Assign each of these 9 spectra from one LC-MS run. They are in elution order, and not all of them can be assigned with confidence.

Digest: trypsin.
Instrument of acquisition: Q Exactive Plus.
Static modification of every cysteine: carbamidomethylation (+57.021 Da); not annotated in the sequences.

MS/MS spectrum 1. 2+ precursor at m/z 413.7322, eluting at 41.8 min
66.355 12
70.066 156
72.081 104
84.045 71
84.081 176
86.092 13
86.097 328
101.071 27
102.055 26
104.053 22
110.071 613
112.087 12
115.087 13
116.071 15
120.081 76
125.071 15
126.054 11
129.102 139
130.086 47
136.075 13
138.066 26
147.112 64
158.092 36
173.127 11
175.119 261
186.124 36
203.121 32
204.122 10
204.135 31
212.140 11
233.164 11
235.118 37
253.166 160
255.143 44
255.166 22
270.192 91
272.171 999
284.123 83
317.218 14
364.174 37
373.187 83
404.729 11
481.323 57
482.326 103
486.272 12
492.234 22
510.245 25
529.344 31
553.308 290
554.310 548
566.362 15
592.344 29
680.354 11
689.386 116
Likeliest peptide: HPFQIGK (confident)
Source protein: Exported protein 1 (PBANKA_0926700, A0A509AQ14)
Protein positions: 104-110
Observed mass: 825.450 Da
Order not fixed by the main ion series: H1-P2, F3-Q4
Peaks accounted for: immonium P 70.066, immonium Q-NH3 84.045, immonium K-NH3 84.081, immonium L/I 86.097, immonium Q 101.071, immonium H 110.071, immonium F 120.081, y1-H2O 129.102, y1-NH3 130.086, y1 147.112, y2-H2O 186.124, y2 204.135, b2 235.118, y3 317.218, b3-H2O 364.174, internal PFQ 373.187, precursor-H2O^2+ 404.729, internal PFQI 486.272, b4-H2O 492.234, b4 510.245, y5 592.344, b6 680.354

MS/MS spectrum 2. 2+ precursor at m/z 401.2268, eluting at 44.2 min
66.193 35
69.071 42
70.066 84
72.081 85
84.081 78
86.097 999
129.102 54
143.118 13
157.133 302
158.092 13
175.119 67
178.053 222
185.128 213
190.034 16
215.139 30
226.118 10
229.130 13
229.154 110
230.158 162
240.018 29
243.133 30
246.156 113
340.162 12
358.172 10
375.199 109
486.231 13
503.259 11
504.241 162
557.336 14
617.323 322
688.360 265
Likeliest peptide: AIIEEAR (possible) or ALLEEAR (possible)
The I/L forms fit the peaks equally well.
Observed mass: 800.439 Da
Peaks accounted for under the best match: immonium L/I 86.097, a2 157.133, y1-NH3 158.092, y1 175.119, b2 185.128, internal IE-CO 215.139, y2-NH3 229.130, internal IE 243.133, y2 246.156, y3-NH3 358.172, y3 375.199, y4-H2O 486.231, y4 504.241, y5 617.323

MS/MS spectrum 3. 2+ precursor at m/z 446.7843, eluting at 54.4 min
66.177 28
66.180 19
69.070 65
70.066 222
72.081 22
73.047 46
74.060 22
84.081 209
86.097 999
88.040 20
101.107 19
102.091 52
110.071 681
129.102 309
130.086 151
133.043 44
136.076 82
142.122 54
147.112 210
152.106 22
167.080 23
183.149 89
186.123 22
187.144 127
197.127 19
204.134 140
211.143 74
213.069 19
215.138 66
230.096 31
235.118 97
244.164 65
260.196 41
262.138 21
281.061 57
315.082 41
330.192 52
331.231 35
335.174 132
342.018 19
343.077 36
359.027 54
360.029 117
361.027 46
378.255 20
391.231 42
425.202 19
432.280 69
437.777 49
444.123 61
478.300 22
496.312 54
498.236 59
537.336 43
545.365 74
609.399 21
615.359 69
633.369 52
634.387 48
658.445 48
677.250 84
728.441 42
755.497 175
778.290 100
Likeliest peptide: HPIITALK (confident)
Source protein: Heat shock protein 90, putative (PBANKA_0805700, A0A509ANB9)
Protein positions: 634-641
Observed mass: 891.554 Da
Order not fixed by the main ion series: none
Peaks accounted for: immonium P 70.066, immonium T 74.060, immonium K-NH3 84.081, immonium L/I 86.097, immonium K 101.107, immonium H 110.071, y1-H2O 129.102, y1-NH3 130.086, y1 147.112, internal PI-CO 183.149, internal IT-CO 187.144, internal IT-H2O 197.127, internal PI 211.143, internal IT 215.138, b2 235.118, y2 260.196, b3-H2O 330.192, y3 331.231, y7^2+ 378.255, y4 432.280, precursor-H2O^2+ 437.777, internal PIITA 496.312, y5 545.365, internal PIITAL 609.399, b6-H2O 615.359, b6 633.369, y6 658.445, b7-H2O 728.441, y7 755.497

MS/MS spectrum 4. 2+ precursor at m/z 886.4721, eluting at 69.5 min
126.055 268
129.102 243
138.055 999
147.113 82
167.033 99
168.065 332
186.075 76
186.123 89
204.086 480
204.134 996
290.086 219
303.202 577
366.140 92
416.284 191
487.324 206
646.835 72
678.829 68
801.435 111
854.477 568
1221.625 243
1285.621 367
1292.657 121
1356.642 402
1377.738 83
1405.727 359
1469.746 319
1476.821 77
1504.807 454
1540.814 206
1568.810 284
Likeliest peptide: VLM[Oxidation]EGVRPSNADALVGK (probable)
Observed mass: 1770.930 Da
Order not fixed by the main ion series: V1-R7, P8-D12
Peaks accounted for: y1-H2O 129.102, y1 147.113, y2-H2O 186.123, y2 204.134, y3 303.202, y4 416.284, y5 487.324, b13^2+ 678.829, b7 801.435, precursor-CH4SO^2+ 854.477, b12-CH4SO 1221.625, b12 1285.621, b13-CH4SO 1292.657, b13 1356.642, b14 1469.746, b15-CH4SO 1504.807, a15 1540.814, b15 1568.810

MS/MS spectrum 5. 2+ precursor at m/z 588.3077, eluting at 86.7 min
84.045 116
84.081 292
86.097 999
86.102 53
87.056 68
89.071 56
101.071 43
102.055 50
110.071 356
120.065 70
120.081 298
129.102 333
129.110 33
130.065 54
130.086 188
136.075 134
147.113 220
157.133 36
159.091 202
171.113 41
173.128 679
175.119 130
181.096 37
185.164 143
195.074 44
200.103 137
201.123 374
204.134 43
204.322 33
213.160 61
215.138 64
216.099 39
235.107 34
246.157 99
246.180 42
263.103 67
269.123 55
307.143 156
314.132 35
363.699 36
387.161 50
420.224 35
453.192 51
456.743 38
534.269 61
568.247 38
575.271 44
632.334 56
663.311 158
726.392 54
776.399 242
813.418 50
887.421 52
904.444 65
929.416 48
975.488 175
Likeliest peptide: SLAQLENLCK (confident)
Observed mass: 1174.601 Da
Order not fixed by the main ion series: S1-L2
Peaks accounted for: immonium E-H2O 84.045, immonium K-NH3 84.081, immonium L/I 86.097, immonium N 87.056, immonium Q 101.071, immonium E 102.055, y1-H2O 129.102, y1-NH3 130.086, y1 147.113, a2 173.128, internal AQ 200.103, b2 201.123, y2 307.143, y3 420.224, y4 534.269, y5 663.311, y6 776.399, y7-NH3 887.421, y7 904.444, y8 975.488

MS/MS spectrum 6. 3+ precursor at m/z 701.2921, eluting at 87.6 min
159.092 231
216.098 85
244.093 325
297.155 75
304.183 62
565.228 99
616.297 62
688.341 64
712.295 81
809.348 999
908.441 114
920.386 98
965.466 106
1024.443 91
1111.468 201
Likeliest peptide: GDAVCTGSGWSSQPFCEEK (probable)
Observed mass: 2100.854 Da
Order not fixed by the main ion series: G1-A3, V4-W10, S12-Q13, C16-K19
Peaks accounted for: immonium W 159.092, a3 216.098, b3 244.093, y4 565.228, y5 712.295, y6 809.348, y7-NH3 920.386, y8 1024.443, y9 1111.468

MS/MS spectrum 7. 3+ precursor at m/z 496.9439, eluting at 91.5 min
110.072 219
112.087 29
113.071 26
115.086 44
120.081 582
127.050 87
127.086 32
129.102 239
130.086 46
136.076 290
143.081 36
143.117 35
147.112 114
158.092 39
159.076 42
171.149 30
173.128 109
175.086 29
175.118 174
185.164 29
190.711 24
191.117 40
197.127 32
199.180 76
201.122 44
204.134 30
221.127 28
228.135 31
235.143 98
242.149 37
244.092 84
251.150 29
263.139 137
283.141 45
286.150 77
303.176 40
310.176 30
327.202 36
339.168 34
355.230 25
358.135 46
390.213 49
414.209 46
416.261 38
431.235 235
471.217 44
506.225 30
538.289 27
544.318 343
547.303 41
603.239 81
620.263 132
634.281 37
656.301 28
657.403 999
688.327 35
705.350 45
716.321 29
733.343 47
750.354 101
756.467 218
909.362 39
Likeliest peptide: VYDQNLVIIQQR (confident)
Source protein: Fam-a protein (PBANKA_1327300, A0A509AQ03)
Protein positions: 136-147
Observed mass: 1487.810 Da
Order not fixed by the main ion series: V1-Y2, D3-Q4
Peaks accounted for: immonium R-NH3 112.087, immonium Y 136.076, y1-NH3 158.092, y1 175.118, internal NL 228.135, a2 235.143, internal IQ 242.149, internal DQ 244.092, b2 263.139, y2-NH3 286.150, y2 303.176, internal NLV 327.202, internal IIQ 355.230, internal DQN 358.135, y3-NH3 414.209, y3 431.235, internal DQNL 471.217, b4 506.225, y4 544.318, b5-NH3 603.239, b5 620.263, y5 657.403, a6 705.350, b6-NH3 716.321, b6 733.343, y6 756.467

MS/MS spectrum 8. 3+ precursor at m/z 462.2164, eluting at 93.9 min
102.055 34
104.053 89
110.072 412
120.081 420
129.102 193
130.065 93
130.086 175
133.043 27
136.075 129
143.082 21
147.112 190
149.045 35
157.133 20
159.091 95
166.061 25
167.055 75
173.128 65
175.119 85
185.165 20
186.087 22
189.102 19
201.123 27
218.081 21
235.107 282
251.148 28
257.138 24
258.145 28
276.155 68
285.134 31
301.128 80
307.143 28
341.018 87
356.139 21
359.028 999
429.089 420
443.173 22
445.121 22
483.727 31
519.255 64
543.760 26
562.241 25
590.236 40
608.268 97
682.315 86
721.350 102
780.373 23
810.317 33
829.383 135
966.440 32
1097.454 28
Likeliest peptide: LSSMHFYGWEK (confident)
Source protein: Ribonucleoside-diphosphate reductase (PBANKA_0611600, A0A509AGN9)
Protein positions: 761-771
Observed mass: 1383.627 Da
Order not fixed by the main ion series: L1-S2, S3-M4, G8-W9
Peaks accounted for: immonium E 102.055, immonium M 104.053, immonium H 110.072, immonium F 120.081, y1-H2O 129.102, y1-NH3 130.086, immonium Y 136.075, y1 147.112, immonium W 159.091, a2 173.128, b2 201.123, y2-H2O 258.145, y2 276.155, internal SMH 356.139, internal SSMH 443.173, y7^2+ 483.727, y4 519.255, y5 682.315, y6 829.383, y7 966.440

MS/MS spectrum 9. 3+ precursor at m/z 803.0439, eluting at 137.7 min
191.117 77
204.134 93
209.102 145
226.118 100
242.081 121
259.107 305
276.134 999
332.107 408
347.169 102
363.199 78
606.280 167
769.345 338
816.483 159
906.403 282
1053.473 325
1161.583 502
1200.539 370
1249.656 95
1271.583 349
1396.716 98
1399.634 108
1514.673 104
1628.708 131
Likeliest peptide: FQATAFLNDQAFFHYNSNSGK (confident)
Observed mass: 2406.110 Da
Order not fixed by the main ion series: F1-Q2, T4-L7, N16-S19, G20-K21
Peaks accounted for: y2 204.134, b2-NH3 259.107, b2 276.134, b3 347.169, y6 606.280, y7 769.345, y8 906.403, y9 1053.473, y10 1200.539, y11 1271.583, y12 1399.634, y13 1514.673, y14 1628.708